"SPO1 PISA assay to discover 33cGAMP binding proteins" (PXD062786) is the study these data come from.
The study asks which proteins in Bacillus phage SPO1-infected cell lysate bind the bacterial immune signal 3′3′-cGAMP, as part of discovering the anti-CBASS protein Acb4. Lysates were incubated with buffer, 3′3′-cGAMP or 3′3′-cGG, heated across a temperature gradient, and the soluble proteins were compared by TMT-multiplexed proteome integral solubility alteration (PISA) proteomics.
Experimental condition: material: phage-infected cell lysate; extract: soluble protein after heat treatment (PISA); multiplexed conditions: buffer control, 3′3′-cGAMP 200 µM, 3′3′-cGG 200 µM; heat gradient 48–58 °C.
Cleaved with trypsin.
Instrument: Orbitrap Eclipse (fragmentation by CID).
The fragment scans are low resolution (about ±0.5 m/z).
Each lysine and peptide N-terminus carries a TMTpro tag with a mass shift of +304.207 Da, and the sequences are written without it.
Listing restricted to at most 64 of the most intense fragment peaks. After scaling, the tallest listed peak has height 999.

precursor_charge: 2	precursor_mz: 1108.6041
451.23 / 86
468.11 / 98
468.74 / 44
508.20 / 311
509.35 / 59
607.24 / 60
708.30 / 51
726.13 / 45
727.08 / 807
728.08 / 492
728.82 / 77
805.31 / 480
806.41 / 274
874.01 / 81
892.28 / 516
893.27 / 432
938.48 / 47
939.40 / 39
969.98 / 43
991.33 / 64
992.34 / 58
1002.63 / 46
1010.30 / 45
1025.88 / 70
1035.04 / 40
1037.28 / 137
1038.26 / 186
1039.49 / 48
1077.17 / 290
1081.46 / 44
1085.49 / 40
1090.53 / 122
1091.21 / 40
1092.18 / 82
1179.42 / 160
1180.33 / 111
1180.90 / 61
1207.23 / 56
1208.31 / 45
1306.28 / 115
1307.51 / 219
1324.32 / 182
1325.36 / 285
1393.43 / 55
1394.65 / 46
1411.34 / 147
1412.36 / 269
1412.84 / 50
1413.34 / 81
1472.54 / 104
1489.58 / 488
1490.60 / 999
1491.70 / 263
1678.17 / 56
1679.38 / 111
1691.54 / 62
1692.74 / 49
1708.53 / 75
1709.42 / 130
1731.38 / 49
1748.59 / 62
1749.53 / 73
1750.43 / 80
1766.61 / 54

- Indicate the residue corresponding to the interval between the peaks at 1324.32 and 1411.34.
  The two peaks differ by 87.02; this matches serine (S), residue mass 87.03.

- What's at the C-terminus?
  Lysine, K.

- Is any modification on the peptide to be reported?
  No reportable modification.

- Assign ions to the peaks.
  - y1, 451.23
- y2, 508.20
- y3, 607.24
- y4, 708.30
- y5, 805.31
- y6, 892.28
- y7, 991.33
- y9, 1179.42
- y12, 1489.58
- b1, 468.11
- b4, 727.08
- b7, 1037.28
- b10, 1324.32
- b11, 1411.34
- b14, 1708.53
- y12-NH3, 1472.54
- b9-H2O, 1207.23
- b10-H2O, 1306.28
- b10-NH3, 1307.51
- b11-H2O, 1393.43
- b12-H2O, 1490.60
- y2 13C, 509.35
- b4 13C, 728.08
- y5 13C, 806.41
- y9 13C, 1180.33
- b12-H2O 13C, 1491.70

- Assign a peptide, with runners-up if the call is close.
  YGSDPNVSTVSPTVGK 0.99

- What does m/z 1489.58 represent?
  What appears at m/z 1489.58 is y12, namely the last 12 residues (PNVSTVSPTVGK), charge 1+.